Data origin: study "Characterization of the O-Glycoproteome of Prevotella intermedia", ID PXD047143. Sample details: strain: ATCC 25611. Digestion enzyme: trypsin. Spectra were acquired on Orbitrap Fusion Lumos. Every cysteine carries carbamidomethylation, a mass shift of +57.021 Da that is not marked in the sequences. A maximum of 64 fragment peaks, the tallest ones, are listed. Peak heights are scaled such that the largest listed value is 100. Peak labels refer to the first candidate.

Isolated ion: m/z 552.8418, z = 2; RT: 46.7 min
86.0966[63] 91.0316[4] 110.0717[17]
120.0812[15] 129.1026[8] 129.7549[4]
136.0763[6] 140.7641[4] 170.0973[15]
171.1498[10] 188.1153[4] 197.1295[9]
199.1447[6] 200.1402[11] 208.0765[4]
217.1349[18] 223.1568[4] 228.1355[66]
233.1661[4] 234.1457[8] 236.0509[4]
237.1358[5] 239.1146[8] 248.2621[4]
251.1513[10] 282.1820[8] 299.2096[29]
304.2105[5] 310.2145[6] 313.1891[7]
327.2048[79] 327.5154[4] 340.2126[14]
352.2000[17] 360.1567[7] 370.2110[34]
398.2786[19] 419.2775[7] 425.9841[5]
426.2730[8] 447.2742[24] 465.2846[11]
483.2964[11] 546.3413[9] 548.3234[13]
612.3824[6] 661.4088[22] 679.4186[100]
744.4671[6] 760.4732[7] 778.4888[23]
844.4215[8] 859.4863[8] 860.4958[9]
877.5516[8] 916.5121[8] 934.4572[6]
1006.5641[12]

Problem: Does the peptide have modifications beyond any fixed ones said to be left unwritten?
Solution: Nope.

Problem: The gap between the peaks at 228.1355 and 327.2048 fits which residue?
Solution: The interval measures 99.0693 and matches valine (V), residue mass 99.0684.

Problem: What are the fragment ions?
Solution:
86.0966: imm L/I
110.0717: imm H
171.1498: int VV-CO
197.1295: int VP
199.1447: int VV
200.1402: a3
223.1568: int IH-CO
228.1355: b3
239.1146: int HT
251.1513: int IH
299.2096: a4
310.2145: int PVI
327.2048: b4
340.2126: y6++
352.2000: y3-H2O
370.2110: y3
398.2786: a5
426.2730: b5
447.2742: int PVIH
465.2846: y4-H2O
483.2964: y4
548.3234: int PVIHT
661.4088: y6-H2O
679.4186: y6
760.4732: y7-H2O
778.4888: y7
877.5516: y8

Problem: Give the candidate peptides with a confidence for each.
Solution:
  GGIVVPVIHTL: 99%

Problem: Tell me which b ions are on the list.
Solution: b3, b4 and b5.